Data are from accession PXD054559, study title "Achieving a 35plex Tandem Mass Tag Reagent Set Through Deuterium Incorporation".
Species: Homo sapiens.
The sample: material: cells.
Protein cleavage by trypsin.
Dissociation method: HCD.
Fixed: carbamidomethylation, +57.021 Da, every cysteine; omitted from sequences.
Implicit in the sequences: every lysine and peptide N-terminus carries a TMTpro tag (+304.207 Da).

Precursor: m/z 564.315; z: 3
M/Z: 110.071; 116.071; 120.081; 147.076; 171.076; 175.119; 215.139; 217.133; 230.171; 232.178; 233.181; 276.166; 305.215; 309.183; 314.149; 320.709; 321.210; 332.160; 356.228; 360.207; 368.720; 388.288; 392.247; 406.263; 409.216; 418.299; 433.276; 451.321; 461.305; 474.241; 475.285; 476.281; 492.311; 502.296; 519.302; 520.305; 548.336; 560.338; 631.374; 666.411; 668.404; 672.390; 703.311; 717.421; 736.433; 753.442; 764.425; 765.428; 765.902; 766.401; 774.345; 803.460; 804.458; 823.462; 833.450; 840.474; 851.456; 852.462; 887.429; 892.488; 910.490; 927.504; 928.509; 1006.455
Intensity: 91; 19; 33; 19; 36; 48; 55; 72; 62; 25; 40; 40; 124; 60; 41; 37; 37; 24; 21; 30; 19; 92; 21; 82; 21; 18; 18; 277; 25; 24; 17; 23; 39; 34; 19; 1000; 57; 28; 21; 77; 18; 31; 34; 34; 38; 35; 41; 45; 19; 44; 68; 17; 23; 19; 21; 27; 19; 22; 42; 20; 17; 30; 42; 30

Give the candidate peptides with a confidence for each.
  TNPFSSSTNK	firm

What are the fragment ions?
b2 (520.305), y1 (451.321), cleaved tag (305.215), b1 (406.263), y3 (666.411), y2-NH3 (548.336), int. PFS-H2O (314.149), b4 (764.425), a2 (492.311), a4 (736.433), y4 (753.442), b2-H2O (502.296), imm. F (120.081), y6 (927.504), y5 (840.474), int. PFS (332.160), b5-H2O (833.450), b5 (851.456), a5 (823.462), y6-NH3 (910.490)

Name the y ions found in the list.
y1, y3, y4, y5 and y6.